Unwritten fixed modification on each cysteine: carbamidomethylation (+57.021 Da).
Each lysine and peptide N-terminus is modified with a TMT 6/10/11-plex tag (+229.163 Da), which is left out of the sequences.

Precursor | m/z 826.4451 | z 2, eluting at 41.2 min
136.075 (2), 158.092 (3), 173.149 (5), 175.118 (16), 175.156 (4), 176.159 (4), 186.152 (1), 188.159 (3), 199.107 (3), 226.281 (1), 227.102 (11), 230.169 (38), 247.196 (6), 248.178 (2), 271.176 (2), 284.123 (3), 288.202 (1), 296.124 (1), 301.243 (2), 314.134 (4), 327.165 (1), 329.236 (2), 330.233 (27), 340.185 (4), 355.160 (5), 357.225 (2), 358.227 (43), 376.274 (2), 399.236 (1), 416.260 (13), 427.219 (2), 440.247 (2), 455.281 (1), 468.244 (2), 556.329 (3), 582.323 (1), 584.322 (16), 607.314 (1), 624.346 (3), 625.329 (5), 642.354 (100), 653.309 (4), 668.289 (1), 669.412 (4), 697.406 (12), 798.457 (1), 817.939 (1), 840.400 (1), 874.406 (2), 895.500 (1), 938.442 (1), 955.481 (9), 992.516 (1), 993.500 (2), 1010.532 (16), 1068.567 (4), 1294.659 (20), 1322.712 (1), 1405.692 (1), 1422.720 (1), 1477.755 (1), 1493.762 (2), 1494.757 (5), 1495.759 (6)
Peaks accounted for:
  175.118 y1 +R
  288.202 y2 +L
  416.260 y4 +GA
  642.354 y6 +PE
  955.481 y9 +PTD
  1068.567 y10 +L
  1294.659 y12 +PE
  358.227 b1 +Q
  455.281 b2 +P
  584.322 b3 +E
  697.406 b4 +L
  895.500 b6 +PT
  1010.532 b7 +D
  1477.755 b12
  158.092 y1-NH3
  271.176 y2-NH3
  399.236 y4-NH3
  624.346 y6-H2O
  625.329 y6-NH3
  992.516 b7-H2O
  993.500 b7-NH3
  330.233 a1
  556.329 a3
  669.412 a4
  199.107 PT internal
  227.102 PE internal
  284.123 PEG internal
  296.124 PTD-H2O internal
  314.134 PTD internal
  340.185 PEL internal
  355.160 PEGA internal
  427.219 LPTD internal
  468.244 PEGAL internal
  653.309 PELPTD internal
  230.169 cleaved tag
Possible peptides:
1. QPELPTDPEGALR 99%
Mods: only the fixed ones; Share of listed intensity explained: 85%; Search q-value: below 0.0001; Organism: Homo sapiens; Measured neutral mass: 1650.876 Da; Order not fixed by the main ion series: P5-T6, P8-E9, G10-A11

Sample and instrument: Sample from Homo sapiens. Sample details: strain: SaOS-2; material: osteosarcoma cells; tmt mix: MST4 overexpression and empty vector control, three replicates each. Digestion of the proteins employed trypsin. Instrument and fragmentation method: Orbitrap Fusion, HCD.